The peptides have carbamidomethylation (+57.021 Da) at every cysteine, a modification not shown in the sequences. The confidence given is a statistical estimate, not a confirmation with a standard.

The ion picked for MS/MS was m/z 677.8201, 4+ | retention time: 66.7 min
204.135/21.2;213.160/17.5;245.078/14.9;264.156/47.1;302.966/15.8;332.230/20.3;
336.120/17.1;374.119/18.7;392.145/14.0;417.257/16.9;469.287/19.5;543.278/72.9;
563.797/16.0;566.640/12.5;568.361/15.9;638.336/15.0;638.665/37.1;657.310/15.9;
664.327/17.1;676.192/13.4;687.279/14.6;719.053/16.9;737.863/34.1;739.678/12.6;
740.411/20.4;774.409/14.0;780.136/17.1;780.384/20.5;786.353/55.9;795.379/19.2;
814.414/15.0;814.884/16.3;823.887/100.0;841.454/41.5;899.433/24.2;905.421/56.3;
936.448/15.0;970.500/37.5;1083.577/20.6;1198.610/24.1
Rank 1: VLAEDEELYGDFEDLETGDVHKGK
P(correct): 99%
Modified residues: none
Molecular formula: C118H178N28O45
Theoretical neutral mass: 2707.2501 Da
Share of listed intensity explained: 63%
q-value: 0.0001
Protein match: Ribosome biogenesis protein BMS1 homolog (BMS1, Q14692)
Location: 772-795
Protein's organism: Homo sapiens
Observed mass: 2707.251 Da
Order not shown by the fragments: V1-L2, A3-E6, G18-D19, G23-K24
Peak assignments:
- 204.135: y2
- 332.230: y3
- 469.287: y4
- 568.361: y5
- 740.411: y7
- 841.454: y8
- 970.500: y9
- 1083.577: y10
- 1198.610: y11
- 664.327: y12^2+
- 737.863: y13^2+
- 795.379: y14^2+
- 823.887: y15^2+
- 905.421: y16^2+
- 213.160: b2
- 657.310: b6
- 786.353: b7
- 899.433: b8
- 814.884: y15-H2O^2+
- 245.078: internal ED
- 336.120: internal YGD
- 374.119: internal EDE
- 392.145: internal DFE

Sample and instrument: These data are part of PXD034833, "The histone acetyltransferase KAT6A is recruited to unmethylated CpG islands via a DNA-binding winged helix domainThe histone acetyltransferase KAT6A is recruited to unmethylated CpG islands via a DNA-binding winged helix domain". The sample was prepared from Homo sapiens. Whole cell NP-40 extracts; FLAG M2 agarose immunoprecipitation; on-bead trypsin digestion after reduction/alkylation; nanoLC C18 25 cm, 50-min gradient; Q Exactive HF data-dependent top10 acquisition, label free. Recorded for this sample: strain: HEK293; material: cells; extract: FLAG immunoprecipitation. The proteins had been digested by trypsin. Data were collected with HCD fragmentation on Q Exactive HF.